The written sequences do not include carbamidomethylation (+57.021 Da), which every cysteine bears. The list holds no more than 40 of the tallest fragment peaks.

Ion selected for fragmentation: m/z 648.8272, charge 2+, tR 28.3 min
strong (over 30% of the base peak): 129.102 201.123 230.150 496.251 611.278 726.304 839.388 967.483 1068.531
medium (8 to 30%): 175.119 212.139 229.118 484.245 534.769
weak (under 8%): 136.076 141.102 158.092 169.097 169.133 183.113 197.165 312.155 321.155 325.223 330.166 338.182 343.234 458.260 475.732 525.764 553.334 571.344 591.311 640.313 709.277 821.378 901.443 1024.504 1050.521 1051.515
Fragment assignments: 175.12 (y1), 338.18 (y2), 496.25 (y4), 611.28 (y5), 726.30 (y6), 839.39 (y7), 967.48 (y8), 484.25 (y8 2+), 1068.53 (y9), 534.77 (y9 2+), 591.31 (y10 2+), 229.12 (b2), 330.17 (b3), 458.26 (b4), 571.34 (b5), 158.09 (y1-NH3), 321.16 (y2-NH3), 709.28 (y6-NH3), 821.38 (y7-H2O), 475.73 (y8-NH3 2+), 1050.52 (y9-H2O), 525.76 (y9-H2O 2+), 312.16 (b3-H2O), 553.33 (b5-H2O), 201.12 (a2), 640.31 (parent-NH3 2+), 212.14 (internal-TK-H2O), 230.15 (internal-TK), 325.22 (internal-ITK-H2O), 343.23 (internal-ITK), 136.08 (immonium Y), 1051.52 (y9-H2O isotope)
Peptide: DITKLDDGTYR
Conf.: 99%
Alternative assignments: nothing close
Modified residues: none
Calculated monoisotopic mass: 1295.6357 Da
Precursor error: +3.2 ppm
Cleavages seen: 9 of 10
Source protein: Titin (TTN, Q8WZ42)
Residues: 32557-32567
Organism: Homo sapiens
Neutral mass: 1295.640 Da

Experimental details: The origin of the sample is Homo sapiens. Conditions of this sample: clinical group: histologically normal; time: fetal; material: heart; extract: basic reversed-phase peptide fractionation; method: basic reversed-phase fractionation, LTQ Orbitrap Elite; fraction: 08. Proteolysis: trypsin. The fragments were produced by HCD.